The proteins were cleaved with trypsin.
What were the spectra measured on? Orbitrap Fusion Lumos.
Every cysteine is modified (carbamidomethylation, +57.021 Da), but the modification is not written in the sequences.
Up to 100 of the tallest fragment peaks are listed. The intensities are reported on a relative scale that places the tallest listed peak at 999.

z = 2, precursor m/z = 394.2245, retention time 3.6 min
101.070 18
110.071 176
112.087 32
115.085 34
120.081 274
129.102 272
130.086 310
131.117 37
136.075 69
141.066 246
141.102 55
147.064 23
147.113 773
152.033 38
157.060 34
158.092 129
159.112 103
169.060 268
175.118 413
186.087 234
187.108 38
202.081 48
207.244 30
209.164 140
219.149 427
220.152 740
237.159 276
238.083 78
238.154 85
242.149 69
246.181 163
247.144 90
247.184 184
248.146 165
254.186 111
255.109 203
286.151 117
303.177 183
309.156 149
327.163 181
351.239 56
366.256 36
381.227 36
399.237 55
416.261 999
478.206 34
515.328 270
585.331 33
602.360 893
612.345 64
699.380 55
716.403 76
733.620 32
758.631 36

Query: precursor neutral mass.
Take the m/z, subtract 1.00728, multiply what remains by 2, and you get 786.434 Da.

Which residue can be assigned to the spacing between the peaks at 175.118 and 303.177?
The spacing of 128.059 matches glutamine (Q), whose residue mass is 128.059.

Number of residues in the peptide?
7 amino acid residues.

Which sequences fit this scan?
ANSVLQR
Confidence: 0.99

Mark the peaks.
y1 +R at 175.118, y2 +Q at 303.177, y3 +L at 416.261, y4 +V at 515.328, y5 +S at 602.360, y6 +N at 716.403, b2 +AN at 186.087, y2-NH3 at 286.151, y3-NH3 at 399.237, y5-NH3 at 585.331, y6-NH3 at 699.380, b2-NH3 at 169.060, b3-H2O at 255.109, a2 at 158.092, int(SV-CO) at 159.112, int(SV) at 187.108, int(NS) at 202.081, int(LQ) at 242.149, Q immonium at 101.070, R-NH3 immonium at 112.087